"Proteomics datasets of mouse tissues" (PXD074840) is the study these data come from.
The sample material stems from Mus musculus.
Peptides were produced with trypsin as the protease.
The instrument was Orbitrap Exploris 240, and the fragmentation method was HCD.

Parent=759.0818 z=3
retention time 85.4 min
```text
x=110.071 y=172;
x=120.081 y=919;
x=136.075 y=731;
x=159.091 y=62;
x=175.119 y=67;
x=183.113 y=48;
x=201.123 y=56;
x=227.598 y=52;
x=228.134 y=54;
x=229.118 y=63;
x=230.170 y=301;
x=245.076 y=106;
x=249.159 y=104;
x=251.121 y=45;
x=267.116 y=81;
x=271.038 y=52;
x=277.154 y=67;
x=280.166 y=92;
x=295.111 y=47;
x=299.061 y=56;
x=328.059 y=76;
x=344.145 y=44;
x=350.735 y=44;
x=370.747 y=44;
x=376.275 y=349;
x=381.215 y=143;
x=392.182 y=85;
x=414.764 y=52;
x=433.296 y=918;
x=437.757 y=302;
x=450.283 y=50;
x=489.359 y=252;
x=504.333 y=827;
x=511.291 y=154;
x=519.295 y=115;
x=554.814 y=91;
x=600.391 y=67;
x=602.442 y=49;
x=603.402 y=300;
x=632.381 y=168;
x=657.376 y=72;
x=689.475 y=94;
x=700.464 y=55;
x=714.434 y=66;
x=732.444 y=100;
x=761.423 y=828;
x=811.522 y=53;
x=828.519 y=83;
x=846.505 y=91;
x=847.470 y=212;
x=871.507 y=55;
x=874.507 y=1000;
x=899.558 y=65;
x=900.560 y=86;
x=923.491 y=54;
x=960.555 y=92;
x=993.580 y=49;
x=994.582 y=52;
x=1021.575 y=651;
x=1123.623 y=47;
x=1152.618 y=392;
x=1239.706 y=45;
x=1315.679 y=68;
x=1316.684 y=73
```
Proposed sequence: [+229.1629]-TTSLELFMYLN[+0.9840]EVAGK[+229.1629]
Estimated confidence: high, 99%
Competing matches: n/a
Chemical formula: C98[13C]8H169N19[15N]2O31S | Theoretical neutral mass: 2274.2223 Da | Mass error: +0.6 ppm | Explained intensity: 77% | Protein: Argininosuccinate synthase (Ass1, P16460) | Stretches of unproven order: T1-S3
Interpreted peaks:
```text
x=110.071 y=172 ?;
x=120.081 y=919 imm(F);
x=136.075 y=731 imm(Y);
x=159.091 y=62 ?;
x=175.119 y=67 ?;
x=183.113 y=48 int SL-H2O;
x=201.123 y=56 int SL;
x=227.598 y=52 ?;
x=228.134 y=54 int VAG;
x=229.118 y=63 int LN[+0.9840];
x=230.170 y=301 intact tag;
x=245.076 y=106 int N[+0.9840]E;
x=249.159 y=104 int YL-CO;
x=251.121 y=45 ?;
x=267.116 y=81 int MY-CO;
x=271.038 y=52 ?;
x=277.154 y=67 int YL;
x=280.166 y=92 ?;
x=295.111 y=47 int MY;
x=299.061 y=56 ?;
x=328.059 y=76 ?;
x=344.145 y=44 int N[+0.9840]EV;
x=350.735 y=44 ?;
x=370.747 y=44 ?;
x=376.275 y=349 y1;
x=381.215 y=143 ?;
x=392.182 y=85 int YLN[+0.9840];
x=414.764 y=52 ?;
x=433.296 y=918 y2;
x=437.757 y=302 ?;
x=450.283 y=50 ?;
x=489.359 y=252 ?;
x=504.333 y=827 y3;
x=511.291 y=154 ?;
x=519.295 y=115 b3;
x=554.814 y=91 ?;
x=600.391 y=67 ?;
x=602.442 y=49 ?;
x=603.402 y=300 y4;
x=632.381 y=168 b4;
x=657.376 y=72 ?;
x=689.475 y=94 ?;
x=700.464 y=55 ?;
x=714.434 y=66 y5-H2O;
x=732.444 y=100 y5;
x=761.423 y=828 b5;
x=811.522 y=53 ?;
x=828.519 y=83 ?;
x=846.505 y=91 ?;
x=847.470 y=212 y6;
x=871.507 y=55 ?;
x=874.507 y=1000 b6;
x=899.558 y=65 ?;
x=900.560 y=86 ?;
x=923.491 y=54 ?;
x=960.555 y=92 y7;
x=993.580 y=49 a7;
x=994.582 y=52 a7 isotope;
x=1021.575 y=651 b7;
x=1123.623 y=47 y8;
x=1152.618 y=392 b8;
x=1239.706 y=45 ?;
x=1315.679 y=68 b9;
x=1316.684 y=73 b9 isotope
```